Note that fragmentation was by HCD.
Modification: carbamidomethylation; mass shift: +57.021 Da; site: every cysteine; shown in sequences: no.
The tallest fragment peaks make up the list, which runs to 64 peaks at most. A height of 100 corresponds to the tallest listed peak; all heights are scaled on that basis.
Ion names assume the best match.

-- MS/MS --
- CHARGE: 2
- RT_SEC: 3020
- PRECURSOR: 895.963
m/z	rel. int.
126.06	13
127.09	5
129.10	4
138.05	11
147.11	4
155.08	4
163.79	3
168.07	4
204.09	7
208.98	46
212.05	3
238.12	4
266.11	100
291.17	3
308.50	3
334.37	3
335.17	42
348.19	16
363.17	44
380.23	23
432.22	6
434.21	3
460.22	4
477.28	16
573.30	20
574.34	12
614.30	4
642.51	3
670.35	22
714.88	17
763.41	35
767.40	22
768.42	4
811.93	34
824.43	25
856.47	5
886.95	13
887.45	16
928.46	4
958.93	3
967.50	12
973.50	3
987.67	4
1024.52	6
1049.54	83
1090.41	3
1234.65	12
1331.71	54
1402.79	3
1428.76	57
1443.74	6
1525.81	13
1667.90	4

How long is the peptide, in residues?
19 residues long.

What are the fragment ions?
147.11 y1 +K
291.17 y3 +GS
348.19 y4 +G
573.30 y6 +PQ
670.35 y7 +P
767.40 y8 +P
824.43 y9 +G
1049.54 y11 +PQ
1234.65 y13 +GK
1331.71 y14 +P
1428.76 y15 +P
714.88 y15++
1525.81 y16 +P
763.41 y16++
811.93 y17++ +P
266.11 b3 +(pyro)-QGP
363.17 b4 +P
460.22 b5 +P
614.30 b7 +PG
967.50 b10 +KPQ
1024.52 b11 +G
1443.74 b15
129.10 y1-H2O
238.12 a3
335.17 a4
432.22 a5
886.95 prec-H2O++
887.45 prec-NH3++
127.09 GP-CO internal
155.08 GP internal
380.23 PPGK internal
477.28 PPPGK internal
574.34 PPPPGK internal

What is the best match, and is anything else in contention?
(pyro)-QGPPPPGKPQGPPPQGGSK
Certainty: high, 99%

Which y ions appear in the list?
y1, y3, y4, y6, y7, y8, y9, y11, y13, y14, y15, y16 and y17.